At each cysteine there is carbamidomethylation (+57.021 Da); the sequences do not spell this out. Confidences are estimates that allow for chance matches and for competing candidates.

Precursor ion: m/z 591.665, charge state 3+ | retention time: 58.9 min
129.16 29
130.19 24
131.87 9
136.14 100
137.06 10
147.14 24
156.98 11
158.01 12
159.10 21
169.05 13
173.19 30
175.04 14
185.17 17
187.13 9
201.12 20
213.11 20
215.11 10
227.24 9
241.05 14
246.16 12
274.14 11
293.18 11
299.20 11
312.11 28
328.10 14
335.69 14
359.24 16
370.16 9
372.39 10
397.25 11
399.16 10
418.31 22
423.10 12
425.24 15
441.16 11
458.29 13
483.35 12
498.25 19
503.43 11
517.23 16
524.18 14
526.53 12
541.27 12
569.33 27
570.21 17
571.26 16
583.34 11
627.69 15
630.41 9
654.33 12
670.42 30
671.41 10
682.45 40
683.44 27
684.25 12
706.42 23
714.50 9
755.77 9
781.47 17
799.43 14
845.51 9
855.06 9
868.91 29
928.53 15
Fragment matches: Imm-Y (136.14), b8 (682.45), y6 (670.42), y1-H2O or b3 2+ (129.16), b7 (569.33), y1 (147.14), b6 (498.25), y7-H2O (781.47), y3 (359.24), y8 (928.53), y7 (799.43), y4 (458.29), y2 (246.16), b5 (399.16), y6 isotope (671.41), b9 (845.51)
Assignment: KAGAAVALYEEPDVLVK
Conf.: 99%
Modified residues: none | Elemental formula: C81H133N19O25 | Monoisotopic mass: 1771.9720 Da | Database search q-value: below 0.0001 | Protein match: Ribonuclease E (rne, A0R152) | Order not shown by the fragments: K1-A5, P12-D13

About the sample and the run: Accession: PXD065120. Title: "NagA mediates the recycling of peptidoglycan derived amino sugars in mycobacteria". The sample derives from Mycolicibacterium smegmatis. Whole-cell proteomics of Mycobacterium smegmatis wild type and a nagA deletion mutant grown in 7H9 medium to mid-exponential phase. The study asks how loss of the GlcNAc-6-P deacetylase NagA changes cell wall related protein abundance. Experimental condition: material: whole cells; medium: Middlebrook 7H9; time: mid-exponential phase (OD600 0.8); genotype: nagA deletion mutant. enzyme=trypsin. The instrument was Orbitrap Fusion. The fragment scans are low resolution (about ±0.5 m/z).